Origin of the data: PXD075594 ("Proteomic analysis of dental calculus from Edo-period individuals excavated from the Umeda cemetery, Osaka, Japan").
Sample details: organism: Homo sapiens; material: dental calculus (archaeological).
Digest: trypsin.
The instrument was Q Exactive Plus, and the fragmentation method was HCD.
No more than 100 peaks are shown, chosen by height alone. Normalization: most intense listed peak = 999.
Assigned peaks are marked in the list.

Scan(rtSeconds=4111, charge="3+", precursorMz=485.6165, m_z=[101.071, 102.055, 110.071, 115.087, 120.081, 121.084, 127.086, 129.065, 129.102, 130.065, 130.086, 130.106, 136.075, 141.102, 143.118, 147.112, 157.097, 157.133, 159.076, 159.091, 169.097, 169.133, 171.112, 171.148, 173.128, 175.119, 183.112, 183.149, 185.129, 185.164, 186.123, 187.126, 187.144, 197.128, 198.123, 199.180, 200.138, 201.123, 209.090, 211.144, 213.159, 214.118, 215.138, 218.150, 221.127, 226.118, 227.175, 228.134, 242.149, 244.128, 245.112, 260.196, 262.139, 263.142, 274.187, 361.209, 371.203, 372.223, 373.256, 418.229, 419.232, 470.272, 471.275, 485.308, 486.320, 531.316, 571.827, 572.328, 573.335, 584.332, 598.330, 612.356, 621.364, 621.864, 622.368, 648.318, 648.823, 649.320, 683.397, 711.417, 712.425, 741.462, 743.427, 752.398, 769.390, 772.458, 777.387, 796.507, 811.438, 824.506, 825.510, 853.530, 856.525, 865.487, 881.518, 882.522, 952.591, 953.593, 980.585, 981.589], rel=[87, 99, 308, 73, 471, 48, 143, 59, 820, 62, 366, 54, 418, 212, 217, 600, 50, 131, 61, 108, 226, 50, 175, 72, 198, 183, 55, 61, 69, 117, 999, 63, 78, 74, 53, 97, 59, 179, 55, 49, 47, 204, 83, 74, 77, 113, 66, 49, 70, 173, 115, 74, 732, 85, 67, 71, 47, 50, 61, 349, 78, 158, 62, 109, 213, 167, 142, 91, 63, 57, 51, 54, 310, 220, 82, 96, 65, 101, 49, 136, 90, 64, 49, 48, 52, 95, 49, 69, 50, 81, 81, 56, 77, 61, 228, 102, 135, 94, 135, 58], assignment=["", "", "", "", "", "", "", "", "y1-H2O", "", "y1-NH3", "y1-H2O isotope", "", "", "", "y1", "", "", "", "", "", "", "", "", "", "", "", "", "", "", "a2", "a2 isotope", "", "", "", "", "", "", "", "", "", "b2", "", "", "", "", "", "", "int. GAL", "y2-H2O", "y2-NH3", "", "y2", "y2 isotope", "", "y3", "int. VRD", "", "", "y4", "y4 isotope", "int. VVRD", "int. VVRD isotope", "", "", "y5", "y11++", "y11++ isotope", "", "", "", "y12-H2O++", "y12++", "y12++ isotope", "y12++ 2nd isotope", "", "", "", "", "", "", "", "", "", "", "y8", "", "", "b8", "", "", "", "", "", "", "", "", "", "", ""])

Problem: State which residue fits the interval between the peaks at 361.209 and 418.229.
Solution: Peak-to-peak difference 57.020; matches glycine (G), residue mass 57.021.

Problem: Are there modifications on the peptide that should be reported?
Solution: No, nothing to report.

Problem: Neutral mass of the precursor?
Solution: By the relation M = (m/z − 1.00728) × 3, M is 1453.828 Da.

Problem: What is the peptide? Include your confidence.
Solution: NVVVRDGALIGVDK - near certain

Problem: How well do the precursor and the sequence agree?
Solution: Theory gives m/z 485.6157; the error is then +1.6 ppm.

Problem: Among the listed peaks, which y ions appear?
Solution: y1, y2, y3, y4, y5, y8, y11 and y12.